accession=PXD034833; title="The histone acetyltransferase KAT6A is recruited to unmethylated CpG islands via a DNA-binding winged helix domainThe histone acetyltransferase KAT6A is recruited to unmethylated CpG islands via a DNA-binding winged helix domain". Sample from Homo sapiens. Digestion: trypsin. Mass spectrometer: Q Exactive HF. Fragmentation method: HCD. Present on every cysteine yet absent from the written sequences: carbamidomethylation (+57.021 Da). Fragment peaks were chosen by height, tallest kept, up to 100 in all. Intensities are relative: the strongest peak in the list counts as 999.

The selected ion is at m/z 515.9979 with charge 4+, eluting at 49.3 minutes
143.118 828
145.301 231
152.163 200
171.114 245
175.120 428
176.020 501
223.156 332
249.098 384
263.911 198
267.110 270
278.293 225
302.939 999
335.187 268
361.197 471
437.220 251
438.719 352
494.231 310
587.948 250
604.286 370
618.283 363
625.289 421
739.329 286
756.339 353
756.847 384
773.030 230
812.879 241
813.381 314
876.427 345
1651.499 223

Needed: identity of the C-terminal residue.
R (arginine).

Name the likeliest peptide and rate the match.
AVEHIFETEEGSKNEWR
Match confidence: 99%

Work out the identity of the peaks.
175.12: y1, 361.20: y2, 604.29: y4, 876.43: y7, 438.72: y7++, 618.28: y10++, 756.34: y12++, 812.88: y13++, 587.95: y14+++, 171.11: b2, 437.22: b4, 494.23: y8-H2O++, 143.12: a2, 249.10: internal EH-H2O, 267.11: internal EH, 756.85: y12++ iso1, 813.38: y13++ iso1